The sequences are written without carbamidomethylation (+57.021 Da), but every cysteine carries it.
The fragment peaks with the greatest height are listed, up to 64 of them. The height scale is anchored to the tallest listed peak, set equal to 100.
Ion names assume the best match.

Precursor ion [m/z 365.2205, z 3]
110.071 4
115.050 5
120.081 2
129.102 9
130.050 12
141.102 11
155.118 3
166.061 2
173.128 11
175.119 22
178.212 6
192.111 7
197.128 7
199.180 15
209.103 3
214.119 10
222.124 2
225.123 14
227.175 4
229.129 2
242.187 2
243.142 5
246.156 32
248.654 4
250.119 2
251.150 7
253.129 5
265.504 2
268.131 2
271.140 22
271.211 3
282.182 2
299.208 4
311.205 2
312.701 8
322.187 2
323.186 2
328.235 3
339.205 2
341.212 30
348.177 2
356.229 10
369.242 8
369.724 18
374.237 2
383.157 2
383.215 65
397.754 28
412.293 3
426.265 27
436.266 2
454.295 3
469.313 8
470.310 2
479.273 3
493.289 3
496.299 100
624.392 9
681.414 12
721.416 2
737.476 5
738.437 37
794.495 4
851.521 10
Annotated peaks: 175.119 is y1 +R, 246.156 is y2 +A, 383.215 is y3 +H, 192.111 is y3^2, 496.299 is y4 +I, 248.654 is y4^2, 738.437 is y5 +K[GG], 369.724 is y5^2, 851.521 is y6 +L, 426.265 is y6^2, 130.050 is b1 +[Acetyl]-S, 229.129 is y2-17, 479.273 is y4-17, 721.416 is y5-17, 225.123 is b2-18, 199.180 is int IL-28, 209.103 is int HA, 227.175 is int IL, 251.150 is int IH, 322.187 is int IHA, 328.235 is int LK[GG]-28, 356.229 is int LK[GG], 469.313 is int ILK[GG], 493.289 is int K[GG]IH, 110.071 is imm H
Candidate peptides:
1. [Acetyl]-SILK[GG]IHAR - 0.99
Elemental formula: C48H84N16O13 | Calculated monoisotopic mass: 1092.6404 Da | Share of listed intensity explained: 63% | Cleavages seen: 7 of 7 | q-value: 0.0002 | Protein match: Alpha-enolase (ENO1, P06733) | Observed mass: 1092.640 Da | Residues whose order the peaks leave open: none

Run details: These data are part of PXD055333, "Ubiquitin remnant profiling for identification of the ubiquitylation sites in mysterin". The sample was taken from Homo sapiens. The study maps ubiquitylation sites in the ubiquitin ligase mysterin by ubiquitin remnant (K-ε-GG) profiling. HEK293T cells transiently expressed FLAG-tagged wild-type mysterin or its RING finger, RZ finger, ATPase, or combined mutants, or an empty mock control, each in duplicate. The sample: strain: HEK293T; material: cells; genotype: mysterin wild type overexpression; extract: K-ε-GG ubiquitin remnant peptide enrichment. Proteins were proteolysed with trypsin. The measurements used Orbitrap Fusion Lumos as the mass spectrometer and HCD for fragmentation.